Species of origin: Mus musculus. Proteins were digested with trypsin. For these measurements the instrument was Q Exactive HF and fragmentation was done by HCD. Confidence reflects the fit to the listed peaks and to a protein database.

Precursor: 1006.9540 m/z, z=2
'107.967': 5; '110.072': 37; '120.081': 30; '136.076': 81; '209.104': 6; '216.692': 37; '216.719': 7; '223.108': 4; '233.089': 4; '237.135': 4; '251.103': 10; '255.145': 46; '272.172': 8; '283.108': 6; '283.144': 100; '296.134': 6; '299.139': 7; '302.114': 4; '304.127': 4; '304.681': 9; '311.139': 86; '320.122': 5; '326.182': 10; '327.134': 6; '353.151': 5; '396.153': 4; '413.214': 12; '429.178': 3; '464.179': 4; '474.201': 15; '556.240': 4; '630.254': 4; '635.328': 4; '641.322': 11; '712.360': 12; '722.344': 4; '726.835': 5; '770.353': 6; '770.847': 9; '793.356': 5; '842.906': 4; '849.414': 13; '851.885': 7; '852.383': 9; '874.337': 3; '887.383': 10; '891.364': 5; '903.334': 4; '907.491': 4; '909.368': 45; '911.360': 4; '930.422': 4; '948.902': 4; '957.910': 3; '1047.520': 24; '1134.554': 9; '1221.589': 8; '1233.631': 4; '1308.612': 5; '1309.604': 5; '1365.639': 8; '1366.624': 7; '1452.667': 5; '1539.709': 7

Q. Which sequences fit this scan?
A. {"FYYSSGSSSPTHAK[Succinyl]SAHV": "almost certain"}

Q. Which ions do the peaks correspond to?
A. a2 283.144; b2 311.139; imm. Y 136.076; y2 255.145; imm. H 110.072; imm. F 120.081; y9 1047.520; b3 474.201; y7 849.414; y6 712.360; y4 413.214; y5 641.322; y3 326.182; internal-YS 251.103; y10 1134.554; y16^2 isotope 852.383; y13 1365.639; y11 1221.589; y16^2 851.885; internal-YY-28 299.139; y15 1539.709; internal-YY 327.134; internal-HA 209.104; internal-SAH 296.134; y15^2 770.353; y14 1452.667; y14^2 726.835; y12 1308.612; internal-PTHAK[Succinyl]S 722.344; b5-18 630.254; internal-YS-28 223.108; y2-18 237.135

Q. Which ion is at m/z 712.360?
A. m/z 712.360 is labelled y6, which refers to the last 6 residues (AKSAHV), charge 1+.

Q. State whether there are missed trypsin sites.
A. Missed cleavages: none.